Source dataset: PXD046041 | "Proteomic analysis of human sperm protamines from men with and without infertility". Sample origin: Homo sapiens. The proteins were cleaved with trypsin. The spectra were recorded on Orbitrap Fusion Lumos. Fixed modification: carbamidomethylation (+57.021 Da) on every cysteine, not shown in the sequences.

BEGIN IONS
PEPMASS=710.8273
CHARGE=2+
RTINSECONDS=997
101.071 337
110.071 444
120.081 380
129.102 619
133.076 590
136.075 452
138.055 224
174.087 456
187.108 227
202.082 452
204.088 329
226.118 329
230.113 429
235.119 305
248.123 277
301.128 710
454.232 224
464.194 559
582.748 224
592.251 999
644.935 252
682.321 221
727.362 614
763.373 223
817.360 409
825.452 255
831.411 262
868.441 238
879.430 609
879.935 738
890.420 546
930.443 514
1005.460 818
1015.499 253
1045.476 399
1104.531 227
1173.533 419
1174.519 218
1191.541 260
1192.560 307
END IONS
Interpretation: YHYQPQLDQQT
Est. probability: 99%
Modifications: none
Calculated mass: 1419.6419 Da
Residues the ladder does not order: Y1-H2, P5-Q6, Q10-T11
Fragment ions:
101.071 imm(Q)
110.071 imm(H)
136.075 imm(Y)
230.113 y2-H2O+
248.123 y2+
301.128 b2+
454.232 int(PQLD)
464.194 b3+
592.251 b4+
817.360 b6+
930.443 b7+
1045.476 b8+
1173.533 b9+